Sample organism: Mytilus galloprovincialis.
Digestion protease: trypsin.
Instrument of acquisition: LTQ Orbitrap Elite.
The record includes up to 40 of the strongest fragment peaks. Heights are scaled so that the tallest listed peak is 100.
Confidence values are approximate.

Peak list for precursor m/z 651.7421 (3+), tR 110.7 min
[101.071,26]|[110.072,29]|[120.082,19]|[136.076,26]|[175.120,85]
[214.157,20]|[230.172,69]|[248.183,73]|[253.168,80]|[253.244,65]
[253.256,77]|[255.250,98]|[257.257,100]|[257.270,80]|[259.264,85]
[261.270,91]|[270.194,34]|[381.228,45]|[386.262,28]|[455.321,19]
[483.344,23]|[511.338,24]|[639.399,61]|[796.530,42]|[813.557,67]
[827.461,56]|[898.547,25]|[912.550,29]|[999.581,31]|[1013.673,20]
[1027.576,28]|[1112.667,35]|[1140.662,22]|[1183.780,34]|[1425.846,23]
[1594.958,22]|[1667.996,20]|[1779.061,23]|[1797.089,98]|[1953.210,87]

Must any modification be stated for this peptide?
Yes, the peptide has a TMT 6/10/11-plex tag on K12.

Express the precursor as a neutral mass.
1952.204 Da, found by subtracting 1.00728 from the m/z and multiplying the difference by 3.

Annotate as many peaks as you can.
175.120 = y1, 813.557 = y5, 1013.673 = y7, 1183.780 = y9, 270.194 = b2, 511.338 = b4, 639.399 = b5, 827.461 = b7, 1027.576 = b9, 1140.662 = b10, 796.530 = y5-NH3, 1425.846 = y11-NH3, 253.168 = b2-NH3, 381.228 = b3-NH3, 483.344 = a4, 999.581 = a9, 1112.667 = a10, 1953.210 = precursor, 101.071 = Imm-Q, 230.172 = cleaved tag

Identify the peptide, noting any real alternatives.
1. LRQIQMGLSLPK(tmt)LAR	near certain

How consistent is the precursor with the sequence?
The error is +6.4 ppm, given a calculated m/z of 651.7379.

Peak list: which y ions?
y1, y5, y7 and y9.

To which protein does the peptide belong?
Vitellogenin (MGAL_10B083961, A0A8B6F3S5), residues 1651 to 1665.

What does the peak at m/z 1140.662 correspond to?
m/z 1140.662 is assigned as b10, that is, the first 10 residues (LRQIQMGLSL), charge 1+.